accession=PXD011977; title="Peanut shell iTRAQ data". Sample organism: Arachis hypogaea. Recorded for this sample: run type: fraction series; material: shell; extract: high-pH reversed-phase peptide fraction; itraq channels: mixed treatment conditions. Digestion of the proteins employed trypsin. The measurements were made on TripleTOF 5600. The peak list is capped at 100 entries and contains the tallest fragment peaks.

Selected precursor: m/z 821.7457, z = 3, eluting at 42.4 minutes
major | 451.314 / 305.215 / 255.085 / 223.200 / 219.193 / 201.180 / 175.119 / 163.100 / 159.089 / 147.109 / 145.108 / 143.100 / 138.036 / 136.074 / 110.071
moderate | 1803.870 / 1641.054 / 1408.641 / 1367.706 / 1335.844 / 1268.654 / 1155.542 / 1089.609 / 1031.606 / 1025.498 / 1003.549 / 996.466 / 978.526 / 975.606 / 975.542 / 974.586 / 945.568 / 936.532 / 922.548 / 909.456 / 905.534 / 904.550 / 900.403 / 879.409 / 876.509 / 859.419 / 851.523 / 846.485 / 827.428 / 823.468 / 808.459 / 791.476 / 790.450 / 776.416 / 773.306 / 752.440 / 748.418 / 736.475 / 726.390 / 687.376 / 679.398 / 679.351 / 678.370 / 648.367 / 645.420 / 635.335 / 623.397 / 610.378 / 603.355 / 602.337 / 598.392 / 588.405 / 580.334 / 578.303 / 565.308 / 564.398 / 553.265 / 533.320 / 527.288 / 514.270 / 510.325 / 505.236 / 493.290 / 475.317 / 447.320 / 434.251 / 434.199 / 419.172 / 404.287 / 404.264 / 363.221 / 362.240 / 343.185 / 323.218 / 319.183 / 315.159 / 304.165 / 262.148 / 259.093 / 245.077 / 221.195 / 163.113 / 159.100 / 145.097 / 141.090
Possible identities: {"[iTRAQ8plex]-GILGYTEDDVVSTDFLGDSR": 0.90}
Modifications: an iTRAQ 8-plex tag on the N-terminus
Precursor mass error: +1.3 ppm
Explained intensity: 15%
Cleavages seen: 9 of 19
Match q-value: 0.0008
Explained peaks:
imm Y: 136.074
y1: 175.119
y2: 262.148
intact tag: 305.215
b1: 362.240
y4: 434.199
a2: 447.320
b2: 475.317
b3: 588.405
b4: 645.420
b9: 1268.654
b10: 1367.706
y13-NH3: 1408.641